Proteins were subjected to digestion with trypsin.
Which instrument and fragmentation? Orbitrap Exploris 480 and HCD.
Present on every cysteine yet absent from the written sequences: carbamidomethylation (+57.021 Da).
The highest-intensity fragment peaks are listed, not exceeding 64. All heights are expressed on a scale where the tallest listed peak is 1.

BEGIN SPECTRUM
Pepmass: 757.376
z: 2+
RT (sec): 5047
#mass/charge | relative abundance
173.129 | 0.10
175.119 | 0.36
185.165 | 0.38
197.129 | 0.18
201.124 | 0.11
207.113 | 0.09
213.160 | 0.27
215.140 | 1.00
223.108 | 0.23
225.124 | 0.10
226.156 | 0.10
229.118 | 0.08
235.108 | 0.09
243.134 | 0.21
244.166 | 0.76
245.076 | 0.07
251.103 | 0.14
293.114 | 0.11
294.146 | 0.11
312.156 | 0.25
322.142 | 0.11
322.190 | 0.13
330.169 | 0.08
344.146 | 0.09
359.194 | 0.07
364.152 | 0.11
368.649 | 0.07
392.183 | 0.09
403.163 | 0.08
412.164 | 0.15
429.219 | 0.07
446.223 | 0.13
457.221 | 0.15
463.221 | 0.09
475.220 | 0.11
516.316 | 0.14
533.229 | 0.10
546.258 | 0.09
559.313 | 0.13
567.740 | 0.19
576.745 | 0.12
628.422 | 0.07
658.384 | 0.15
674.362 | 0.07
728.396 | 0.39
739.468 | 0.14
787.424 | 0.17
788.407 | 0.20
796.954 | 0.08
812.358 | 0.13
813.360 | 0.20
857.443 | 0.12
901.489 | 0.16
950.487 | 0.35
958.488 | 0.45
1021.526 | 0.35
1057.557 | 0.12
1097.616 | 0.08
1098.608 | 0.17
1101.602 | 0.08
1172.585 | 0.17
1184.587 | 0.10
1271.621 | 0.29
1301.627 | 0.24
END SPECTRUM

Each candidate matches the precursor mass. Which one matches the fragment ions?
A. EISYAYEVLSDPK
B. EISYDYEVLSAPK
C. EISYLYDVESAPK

Candidate A: EISYAYEVLSDPK. Tally of matched b and y ions: 12 for A, 6 for B and 6 for C.

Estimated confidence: very strong, 99%
Marked peaks: 215.140 is a2+; 225.124 is b2-H2O+; 226.156 is y2-H2O+; 243.134 is b2+; 244.166 is y2+; 312.156 is b3-H2O+; 322.142 is int SYA; 330.169 is b3+; 359.194 is y3+; 364.152 is int AYE; 392.183 is int YEV; 446.223 is y4+; 463.221 is int AYEV; 475.220 is b4-H2O+; 546.258 is b5-H2O+; 559.313 is y5+; 658.384 is y6+; 787.424 is y7+; 950.487 is y8+; 1021.526 is y9+; 1184.587 is y10+; 1271.621 is y11+